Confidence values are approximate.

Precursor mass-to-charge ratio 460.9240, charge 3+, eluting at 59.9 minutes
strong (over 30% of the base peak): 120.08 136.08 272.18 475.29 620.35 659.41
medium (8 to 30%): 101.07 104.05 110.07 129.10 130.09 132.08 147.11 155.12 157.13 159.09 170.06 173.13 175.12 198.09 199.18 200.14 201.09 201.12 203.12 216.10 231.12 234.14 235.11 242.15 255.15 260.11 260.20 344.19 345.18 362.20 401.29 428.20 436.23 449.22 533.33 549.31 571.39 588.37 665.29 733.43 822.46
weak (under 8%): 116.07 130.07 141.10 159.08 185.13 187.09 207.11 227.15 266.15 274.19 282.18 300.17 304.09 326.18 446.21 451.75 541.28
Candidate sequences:
1. VMQSIYALIQSK: very high
PTMs: none
Molecular formula: C62H105N15O18S
Share of listed intensity explained: 36%
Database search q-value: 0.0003
Peaks accounted for:
Q immonium	101.07
M immonium	104.05
y1-H2O	129.10
y1-NH3	130.09
Y immonium	136.08
y1	147.11
a2	203.12
b2	231.12
y2	234.14
y3-H2O	344.19
y3-NH3	345.18
y3	362.20
b4-H2O	428.20
b4	446.21
y4	475.29
b5-H2O	541.28
y5	588.37
y6	659.41
y7	822.46
Likely interfering peptide: WIALFNR (2+), giving y1 175.12, b2 300.17, y3 436.23, y4 549.31, y5 620.35, y6 733.43

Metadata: The biological material was derived from Maribacter sp. MAR_2009_72. Sample details: strain: MAR_2009_72 (DSM 29384); material: cells; medium: HaHa_100V with 0.3 g/L casamino acids; treatment: galactose; dose: 2 g/L; time: harvest at OD600 0.25. Proteolytic enzyme: trypsin. Instrument: Q Exactive HF (fragmentation by HCD).